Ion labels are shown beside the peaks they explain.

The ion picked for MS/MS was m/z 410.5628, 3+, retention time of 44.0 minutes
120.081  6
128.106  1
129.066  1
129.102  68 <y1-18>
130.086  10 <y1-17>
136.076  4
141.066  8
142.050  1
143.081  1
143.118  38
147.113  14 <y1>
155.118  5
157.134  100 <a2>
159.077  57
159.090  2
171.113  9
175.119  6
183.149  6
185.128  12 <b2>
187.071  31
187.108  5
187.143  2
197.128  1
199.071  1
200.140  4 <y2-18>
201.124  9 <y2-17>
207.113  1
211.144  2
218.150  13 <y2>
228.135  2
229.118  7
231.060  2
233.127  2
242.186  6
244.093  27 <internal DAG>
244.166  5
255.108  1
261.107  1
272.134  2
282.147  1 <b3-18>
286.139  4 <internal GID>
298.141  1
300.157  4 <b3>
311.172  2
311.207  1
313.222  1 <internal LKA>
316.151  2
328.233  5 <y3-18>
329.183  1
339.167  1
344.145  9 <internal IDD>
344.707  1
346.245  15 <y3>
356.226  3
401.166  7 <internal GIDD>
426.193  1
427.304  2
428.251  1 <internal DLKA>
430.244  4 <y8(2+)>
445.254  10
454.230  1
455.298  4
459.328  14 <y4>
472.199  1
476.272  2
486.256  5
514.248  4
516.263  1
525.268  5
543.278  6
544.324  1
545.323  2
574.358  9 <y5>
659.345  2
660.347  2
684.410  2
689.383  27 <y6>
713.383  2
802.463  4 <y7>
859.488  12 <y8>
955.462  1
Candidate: AIDAGIDDLKAK
Posterior probability: 0.99
PTMs: none | Chemical formula: C53H92N14O19 | Precursor mass error: +0.2 ppm | Matched intensity: 57% | Backbone bonds with an ion: 10 of 11 | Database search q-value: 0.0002 | Protein: Uncharacterized protein (TDE_2293, Q73KC5) | Residues: 440-451 | Taxon: Treponema denticola | Measured neutral mass: 1228.667 Da
Probable second peptide in the scan: KGAVVIDVGVNR (3+), giving y1 175.119, b4 356.226, y4 445.254, b5 455.298, y5 544.324, y6 659.345

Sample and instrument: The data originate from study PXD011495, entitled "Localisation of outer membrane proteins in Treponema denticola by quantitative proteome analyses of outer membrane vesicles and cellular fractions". Source organism: Treponema denticola ATCC 35405. Recorded for this sample: strain: ATCC 35405. The protein sample was treated with trypsin for digestion. Mass spectrometer: Q Exactive.